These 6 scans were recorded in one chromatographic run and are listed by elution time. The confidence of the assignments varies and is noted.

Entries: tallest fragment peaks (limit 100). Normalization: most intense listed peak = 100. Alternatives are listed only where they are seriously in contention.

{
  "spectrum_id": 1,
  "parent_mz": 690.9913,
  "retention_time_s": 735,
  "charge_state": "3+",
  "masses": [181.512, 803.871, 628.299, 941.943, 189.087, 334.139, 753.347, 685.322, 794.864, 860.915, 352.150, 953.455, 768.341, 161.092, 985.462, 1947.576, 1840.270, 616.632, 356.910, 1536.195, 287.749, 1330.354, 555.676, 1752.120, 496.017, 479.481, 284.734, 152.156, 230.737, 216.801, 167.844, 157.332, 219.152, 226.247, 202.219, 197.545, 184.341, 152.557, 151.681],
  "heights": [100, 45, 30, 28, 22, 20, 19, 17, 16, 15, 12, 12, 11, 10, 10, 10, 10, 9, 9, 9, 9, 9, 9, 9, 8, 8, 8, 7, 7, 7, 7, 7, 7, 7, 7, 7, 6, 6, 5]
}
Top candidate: TSYITHTGQEGKAEEYEK
ID confidence: 90%
Other possibilities: -
Molecular formula: C89H135N23O34; Theoretical neutral mass: 2069.9542 Da
Assignments:
768.34 → y6
953.46 → y8
753.35 → y13^2
803.87 → y14^2
941.94 → y16^2
628.30 → y16^3
985.46 → y17^2
189.09 → b2
352.15 → b3
794.86 → y14-H2O^2
334.14 → b3-H2O
161.09 → a2
685.32 → precursor-NH3^3

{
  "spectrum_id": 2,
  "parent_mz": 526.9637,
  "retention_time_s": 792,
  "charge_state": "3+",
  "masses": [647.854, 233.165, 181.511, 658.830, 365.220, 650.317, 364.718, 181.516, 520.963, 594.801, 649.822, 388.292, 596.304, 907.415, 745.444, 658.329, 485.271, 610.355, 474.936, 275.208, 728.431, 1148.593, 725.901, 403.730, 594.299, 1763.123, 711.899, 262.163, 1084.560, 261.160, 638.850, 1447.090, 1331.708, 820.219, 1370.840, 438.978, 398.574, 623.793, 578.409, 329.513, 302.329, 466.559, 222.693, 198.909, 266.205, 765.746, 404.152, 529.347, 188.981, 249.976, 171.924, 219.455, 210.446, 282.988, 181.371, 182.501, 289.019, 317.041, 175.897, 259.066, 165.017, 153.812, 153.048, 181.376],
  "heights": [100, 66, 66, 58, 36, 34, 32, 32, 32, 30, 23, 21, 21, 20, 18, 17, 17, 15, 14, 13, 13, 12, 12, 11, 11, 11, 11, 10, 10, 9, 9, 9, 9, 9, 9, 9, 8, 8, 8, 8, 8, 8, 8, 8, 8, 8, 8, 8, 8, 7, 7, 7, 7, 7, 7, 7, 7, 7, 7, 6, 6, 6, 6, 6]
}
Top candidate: GVKPLDSHELDLKK
ID confidence: 95%
Other possibilities: -
Molecular formula: C70H119N19O22; Theoretical neutral mass: 1577.8777 Da
Assignments:
275.21 → y2
388.29 → y3
745.44 → y6
485.27 → y8^2
1084.56 → y9
647.85 → y11^2
711.90 → y12^2
474.94 → y12^3
610.36 → b6
596.30 → b11^2
638.85 → y11-H2O^2
365.22 → b4-NH3
520.96 → precursor-H2O^3

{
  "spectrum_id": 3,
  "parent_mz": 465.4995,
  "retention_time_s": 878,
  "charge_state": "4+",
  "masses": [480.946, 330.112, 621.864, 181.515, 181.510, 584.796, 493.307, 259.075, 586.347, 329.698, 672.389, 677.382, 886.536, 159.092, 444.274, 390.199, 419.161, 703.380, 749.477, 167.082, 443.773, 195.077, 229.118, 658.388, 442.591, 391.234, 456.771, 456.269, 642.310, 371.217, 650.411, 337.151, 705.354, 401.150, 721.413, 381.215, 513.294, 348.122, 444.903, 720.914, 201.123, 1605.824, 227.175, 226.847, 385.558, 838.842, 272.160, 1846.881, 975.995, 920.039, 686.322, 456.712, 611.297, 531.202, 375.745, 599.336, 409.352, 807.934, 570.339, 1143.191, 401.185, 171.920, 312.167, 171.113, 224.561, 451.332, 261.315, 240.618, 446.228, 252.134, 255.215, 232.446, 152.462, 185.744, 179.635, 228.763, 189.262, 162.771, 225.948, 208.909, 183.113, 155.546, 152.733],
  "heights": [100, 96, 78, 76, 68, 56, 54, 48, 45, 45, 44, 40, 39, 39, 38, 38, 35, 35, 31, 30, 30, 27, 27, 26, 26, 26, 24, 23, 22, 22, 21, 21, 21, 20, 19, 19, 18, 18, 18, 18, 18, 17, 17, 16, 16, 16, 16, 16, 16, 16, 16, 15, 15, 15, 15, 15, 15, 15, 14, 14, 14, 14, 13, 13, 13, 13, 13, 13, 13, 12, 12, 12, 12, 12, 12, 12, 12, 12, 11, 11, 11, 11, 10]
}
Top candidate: EM[Oxidation]AAPTAWVHVRPHLK
ID confidence: 99%
Other possibilities: -
Molecular formula: C84H131N25O21S; Theoretical neutral mass: 1857.9672 Da
Assignments:
650.41 → y5
749.48 → y6
886.54 → y7
443.77 → y7^2
493.31 → y8^2
586.35 → y9^2
391.23 → y9^3
621.86 → y10^2
672.39 → y11^2
720.91 → y12^2
480.95 → y12^3
348.12 → b3
419.16 → b4
259.08 → b2-H2O
330.11 → b3-H2O
401.15 → b4-H2O
159.09 → imm(W)
721.41 → y12^2 13C

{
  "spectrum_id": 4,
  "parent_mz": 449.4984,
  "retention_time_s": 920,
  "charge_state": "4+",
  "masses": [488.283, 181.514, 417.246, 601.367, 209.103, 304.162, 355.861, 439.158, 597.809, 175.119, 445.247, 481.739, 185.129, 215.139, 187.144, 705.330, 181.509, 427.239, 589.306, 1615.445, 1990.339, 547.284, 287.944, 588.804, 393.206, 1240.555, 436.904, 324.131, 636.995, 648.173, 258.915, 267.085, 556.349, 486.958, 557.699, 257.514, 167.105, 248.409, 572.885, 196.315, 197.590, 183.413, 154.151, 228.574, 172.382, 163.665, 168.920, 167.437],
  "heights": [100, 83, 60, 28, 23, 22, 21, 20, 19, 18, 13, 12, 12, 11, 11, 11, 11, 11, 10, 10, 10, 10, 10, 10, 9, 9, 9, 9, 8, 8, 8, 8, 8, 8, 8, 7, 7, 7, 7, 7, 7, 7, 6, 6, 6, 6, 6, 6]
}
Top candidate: HADDGKVKELTLALER
ID confidence: 99%
Other possibilities: -
Molecular formula: C77H131N23O26; Theoretical neutral mass: 1793.9636 Da
Assignments:
175.12 → y1
304.16 → y2
417.25 → y3
488.28 → y4
601.37 → y5
209.10 → b2
324.13 → b3
439.16 → b4
547.28 → b10^2
597.81 → b11^2
705.33 → b7-H2O
481.74 → b9-H2O^2
588.80 → b11-H2O^2
185.13 → int. LA
187.14 → int. LT-CO
215.14 → int. LT
589.31 → b11-H2O^2 13C

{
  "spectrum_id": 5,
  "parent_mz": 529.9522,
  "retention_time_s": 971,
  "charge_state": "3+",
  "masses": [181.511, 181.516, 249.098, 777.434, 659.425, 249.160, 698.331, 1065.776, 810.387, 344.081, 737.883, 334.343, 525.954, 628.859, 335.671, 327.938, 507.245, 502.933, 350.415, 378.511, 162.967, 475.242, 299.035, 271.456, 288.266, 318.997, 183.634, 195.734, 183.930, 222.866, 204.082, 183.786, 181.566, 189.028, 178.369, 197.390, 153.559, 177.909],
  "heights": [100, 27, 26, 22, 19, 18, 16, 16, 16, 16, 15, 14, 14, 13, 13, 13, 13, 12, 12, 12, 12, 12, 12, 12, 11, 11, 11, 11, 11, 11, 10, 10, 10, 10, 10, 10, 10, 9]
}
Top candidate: none found

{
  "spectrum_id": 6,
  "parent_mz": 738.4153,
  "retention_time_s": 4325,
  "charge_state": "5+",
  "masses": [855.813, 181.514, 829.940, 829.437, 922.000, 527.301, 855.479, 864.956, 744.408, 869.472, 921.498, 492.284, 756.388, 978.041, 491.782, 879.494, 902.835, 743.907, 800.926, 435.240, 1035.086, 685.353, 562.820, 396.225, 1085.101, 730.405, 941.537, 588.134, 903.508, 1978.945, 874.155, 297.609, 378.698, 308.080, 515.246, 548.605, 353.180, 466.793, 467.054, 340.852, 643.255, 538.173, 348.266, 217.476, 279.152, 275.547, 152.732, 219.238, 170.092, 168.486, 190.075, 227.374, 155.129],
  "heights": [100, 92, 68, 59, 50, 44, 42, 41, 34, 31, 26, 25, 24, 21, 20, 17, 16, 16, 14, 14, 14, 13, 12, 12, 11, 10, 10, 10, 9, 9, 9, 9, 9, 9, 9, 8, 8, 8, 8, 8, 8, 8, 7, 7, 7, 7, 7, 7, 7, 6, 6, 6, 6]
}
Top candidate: VGSEAAVAALLAAPGLQTLLLAGNPMVATTRPGAVASTK
ID confidence: 90%
Other possibilities: -
Molecular formula: C162H279N45O50S; Theoretical neutral mass: 3687.0393 Da
Assignments:
730.41 → y8
743.91 → y15^2
800.93 → y16^2
829.44 → y17^2
864.96 → y18^2
921.50 → y19^2
978.04 → y20^2
1085.10 → y22^2
855.48 → y26^3
902.84 → y28^3
515.25 → b6
685.35 → b8
756.39 → b9
869.47 → b10
396.23 → int. PGLQ
829.94 → y17^2 13C
855.81 → y26^3 13C
922.00 → y19^2 13C

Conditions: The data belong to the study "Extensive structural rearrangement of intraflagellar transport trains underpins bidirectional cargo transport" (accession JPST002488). This one is from Chlamydomonas reinhardtii. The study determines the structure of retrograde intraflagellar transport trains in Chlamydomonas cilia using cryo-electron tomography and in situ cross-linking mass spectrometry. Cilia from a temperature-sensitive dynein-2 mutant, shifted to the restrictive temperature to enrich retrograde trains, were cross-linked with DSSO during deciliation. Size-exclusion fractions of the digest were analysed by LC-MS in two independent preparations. Conditions of this sample: strain: CC-4422 (dhc1b-3, mt+); genotype: dhc1b-3 temperature-sensitive dynein-2 heavy chain mutant; material: cilia; treatment: 34 °C for 10 hours, in situ DSSO cross-linking; medium: Tris-acetate-phosphate (TAP); extract: DSSO cross-linked peptides, size exclusion chromatography fraction; fraction: SEC A2. The proteins underwent trypsin digestion. The peptides were measured on Orbitrap Eclipse.